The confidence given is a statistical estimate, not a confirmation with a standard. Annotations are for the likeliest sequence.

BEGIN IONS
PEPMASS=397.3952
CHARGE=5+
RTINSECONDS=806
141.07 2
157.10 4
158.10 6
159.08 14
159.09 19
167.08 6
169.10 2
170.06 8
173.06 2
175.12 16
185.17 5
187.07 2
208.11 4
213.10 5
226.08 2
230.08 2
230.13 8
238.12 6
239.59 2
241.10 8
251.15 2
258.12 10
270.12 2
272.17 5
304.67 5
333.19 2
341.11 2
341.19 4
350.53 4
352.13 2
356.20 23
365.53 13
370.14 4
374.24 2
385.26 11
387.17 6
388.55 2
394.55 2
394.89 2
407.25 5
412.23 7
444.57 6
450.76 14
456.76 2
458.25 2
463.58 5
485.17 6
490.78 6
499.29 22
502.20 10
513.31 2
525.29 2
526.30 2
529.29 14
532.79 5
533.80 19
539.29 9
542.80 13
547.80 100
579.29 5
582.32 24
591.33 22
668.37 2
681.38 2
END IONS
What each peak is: y1 +R at 175.12, y4 +PWA at 529.29, y6^2 +KR at 407.25, y7^2 +S at 450.76, y8^2 +P at 499.29, y8^3 at 333.19, y9^2 +S at 542.80, y10^2 +P at 591.33, y10^3 at 394.55, b2 +WA at 258.12, b3 +E at 387.17, b4 +D at 502.20, y1-NH3 at 158.10, y3-NH3^2 at 208.11, y5-NH3 at 668.37, y8-NH3^2 at 490.78, y9-H2O^2 at 533.80, y10-H2O^2 at 582.32, a2 at 230.13, int(DA-CO) at 159.08, int(AP) at 169.10, int(DG) at 173.06, int(DA) at 187.07, int(DGG) at 230.08, imm(W) at 159.09, y10^3 iso1 at 394.89
Sequence: WAEDGGDAPSPSKRPWAR
Confidence: confident
Explained intensity: 47% | Cleavages seen: 10 of 17 | Source protein: Prolyl hydroxylase EGLN2 (EGLN2, Q96KS0) | Location: 121-138 | Taxon: Homo sapiens | Residues whose order the peaks leave open: W1-A2, G5-A8, K13-R14, P15-A17

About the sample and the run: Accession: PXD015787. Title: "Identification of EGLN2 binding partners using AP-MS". The sample material stems from Homo sapiens. Conditions of this sample: material: cell lysate GST pull-down; extract: GST affinity purification, tryptic peptides. The digest was prepared with trypsin. Setup: Q Exactive, HCD.